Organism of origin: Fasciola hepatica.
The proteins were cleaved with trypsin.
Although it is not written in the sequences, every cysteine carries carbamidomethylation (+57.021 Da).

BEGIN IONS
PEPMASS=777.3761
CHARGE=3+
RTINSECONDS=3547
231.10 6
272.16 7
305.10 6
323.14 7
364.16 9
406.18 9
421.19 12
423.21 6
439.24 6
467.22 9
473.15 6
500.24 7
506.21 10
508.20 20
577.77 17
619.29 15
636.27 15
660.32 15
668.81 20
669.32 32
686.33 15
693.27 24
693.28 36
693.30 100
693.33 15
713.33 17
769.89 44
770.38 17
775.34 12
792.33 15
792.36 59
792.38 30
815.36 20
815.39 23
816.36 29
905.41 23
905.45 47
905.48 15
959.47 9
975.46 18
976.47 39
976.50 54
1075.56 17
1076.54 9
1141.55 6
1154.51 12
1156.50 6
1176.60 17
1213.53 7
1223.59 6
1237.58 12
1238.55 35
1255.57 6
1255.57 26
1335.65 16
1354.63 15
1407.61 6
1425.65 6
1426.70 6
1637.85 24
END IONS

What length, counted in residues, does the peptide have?
Length: 22 residues.

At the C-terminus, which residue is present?
K, that is, lysine.

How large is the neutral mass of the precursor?
2329.106 Da = 3 × (m/z − 1.00728).

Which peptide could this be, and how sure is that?
NFSHTVEPNQTVALVGQSGCGK
Est. probability: 99%

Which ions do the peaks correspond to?
272.16 internal TVA | 364.16 y3 | 421.19 y4 | 577.77 b10^2 | 619.29 b11-18^2 | 636.27 y6 | 668.81 b12-18^2 | 669.32 b12-17^2 | 686.33 b6 | 693.30 y7 | 713.33 b13^2 | 769.89 b14^2 | 775.34 y8-17 | 792.36 y8 | 815.36 b7 | 905.45 y9 | 959.47 y10-17 | 975.46 b19-17^2 | 976.47 y10 | 1075.56 y11 | 1154.51 b10 | 1176.60 y12 | 1237.58 b11-18 | 1238.55 b11-17 | 1255.57 b11 | 1354.63 b12 | 1637.85 b15

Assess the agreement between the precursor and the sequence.
By calculation the m/z is 777.3780, which means an error of -2.4 ppm.